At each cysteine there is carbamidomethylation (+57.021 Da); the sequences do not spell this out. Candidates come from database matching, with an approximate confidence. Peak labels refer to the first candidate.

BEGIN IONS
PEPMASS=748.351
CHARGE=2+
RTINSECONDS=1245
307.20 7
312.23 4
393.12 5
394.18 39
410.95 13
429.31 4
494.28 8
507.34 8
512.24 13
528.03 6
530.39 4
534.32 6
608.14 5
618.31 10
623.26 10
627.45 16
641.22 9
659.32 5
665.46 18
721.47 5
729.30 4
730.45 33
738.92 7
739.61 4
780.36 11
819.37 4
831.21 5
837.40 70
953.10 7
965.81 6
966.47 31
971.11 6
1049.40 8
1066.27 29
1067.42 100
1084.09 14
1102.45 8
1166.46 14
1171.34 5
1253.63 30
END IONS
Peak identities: 307.20 (y2) | 394.18 (y3) | 507.34 (y4) | 665.46 (y6) | 780.36 (y7) | 837.40 (y8) | 966.47 (y9) | 1067.42 (y10) | 534.32 (y10++) | 1166.46 (y11) | 1253.63 (y12) | 627.45 (y12++) | 429.31 (b4) | 530.39 (b5) | 659.32 (b6) | 1102.45 (b11) | 819.37 (y8-H2O) | 1049.40 (y10-H2O) | 618.31 (y12-H2O++) | 312.23 (b3-H2O) | 512.24 (b5-H2O) | 641.22 (b6-H2O) | 739.61 (parent-H2O++)
Peptide call: EISVTEGDGTISCK
Reliability: near certain
Next best: none found
Formula: C60H102N16O26S
Calculated monoisotopic mass: 1494.6872 Da
Bond coverage: 10 of 13
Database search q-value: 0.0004

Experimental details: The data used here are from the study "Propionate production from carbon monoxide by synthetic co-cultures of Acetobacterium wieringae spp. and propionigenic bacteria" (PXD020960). Species listed for the study: Acetobacterium wieringae and Anaerotignum neopropionicum DSM 3847. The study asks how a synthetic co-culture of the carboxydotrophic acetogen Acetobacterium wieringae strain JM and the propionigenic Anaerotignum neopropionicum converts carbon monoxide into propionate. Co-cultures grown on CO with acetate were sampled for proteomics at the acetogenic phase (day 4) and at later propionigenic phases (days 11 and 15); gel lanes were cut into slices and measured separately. Conditions of this sample: strain: Acetobacterium wieringae strain JM + Anaerotignum neopropionicum DSM 3847; material: cell pellet; treatment: carbon monoxide with 20 mM acetate; medium: basal medium with 1 mM formate, 0.1 g/L yeast extract, 20 mM acetate, CO/N2/CO2 (50:30:20) headspace; time: day 15; extract: SDS lysate, in-gel trypsin digest; fraction: gel slice 1. The digesting enzyme was trypsin. Setup: LTQ Orbitrap, CID. The fragment scans are low resolution (about ±0.5 m/z).